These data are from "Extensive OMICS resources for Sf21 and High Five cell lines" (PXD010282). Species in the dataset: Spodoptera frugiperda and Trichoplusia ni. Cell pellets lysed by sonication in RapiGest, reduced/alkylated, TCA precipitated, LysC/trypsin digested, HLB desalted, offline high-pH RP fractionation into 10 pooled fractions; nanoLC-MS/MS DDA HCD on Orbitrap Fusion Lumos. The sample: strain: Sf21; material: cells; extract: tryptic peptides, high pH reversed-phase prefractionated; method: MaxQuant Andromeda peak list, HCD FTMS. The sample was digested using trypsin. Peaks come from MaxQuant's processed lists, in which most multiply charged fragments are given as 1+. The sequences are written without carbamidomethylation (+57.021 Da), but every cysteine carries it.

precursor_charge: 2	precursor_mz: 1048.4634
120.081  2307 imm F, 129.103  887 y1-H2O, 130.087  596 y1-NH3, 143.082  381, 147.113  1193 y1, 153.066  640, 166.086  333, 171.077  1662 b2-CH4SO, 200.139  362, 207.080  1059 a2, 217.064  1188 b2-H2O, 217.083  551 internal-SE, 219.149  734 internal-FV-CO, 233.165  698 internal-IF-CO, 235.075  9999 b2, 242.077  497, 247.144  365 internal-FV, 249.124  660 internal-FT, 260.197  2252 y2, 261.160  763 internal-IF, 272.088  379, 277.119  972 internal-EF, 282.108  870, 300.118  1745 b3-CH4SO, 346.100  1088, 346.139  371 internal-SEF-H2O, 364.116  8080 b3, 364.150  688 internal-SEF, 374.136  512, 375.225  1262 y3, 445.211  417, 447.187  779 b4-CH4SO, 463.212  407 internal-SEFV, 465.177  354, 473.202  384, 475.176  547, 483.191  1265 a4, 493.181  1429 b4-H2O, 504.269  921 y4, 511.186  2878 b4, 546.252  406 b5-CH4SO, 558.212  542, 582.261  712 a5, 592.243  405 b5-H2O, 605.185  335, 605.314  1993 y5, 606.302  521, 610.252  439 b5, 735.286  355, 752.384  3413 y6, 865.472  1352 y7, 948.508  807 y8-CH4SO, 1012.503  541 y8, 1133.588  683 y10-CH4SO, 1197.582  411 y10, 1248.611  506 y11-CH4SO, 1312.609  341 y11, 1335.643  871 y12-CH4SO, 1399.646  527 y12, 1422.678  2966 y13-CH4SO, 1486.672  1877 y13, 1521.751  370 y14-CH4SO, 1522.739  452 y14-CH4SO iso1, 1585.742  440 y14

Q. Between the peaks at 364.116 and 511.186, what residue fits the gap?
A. A difference of 147.070 is observed; it matches phenylalanine (F), residue mass 147.068.

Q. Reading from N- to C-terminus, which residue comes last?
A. Lysine, i.e. K.

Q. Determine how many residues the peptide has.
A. Peptide length = 18 residues.

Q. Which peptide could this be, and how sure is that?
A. M[+15.9949]SEFVSSDNAM[+15.9949]IFTEDLK
Match confidence: confident, 99%

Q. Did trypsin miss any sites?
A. No site was missed.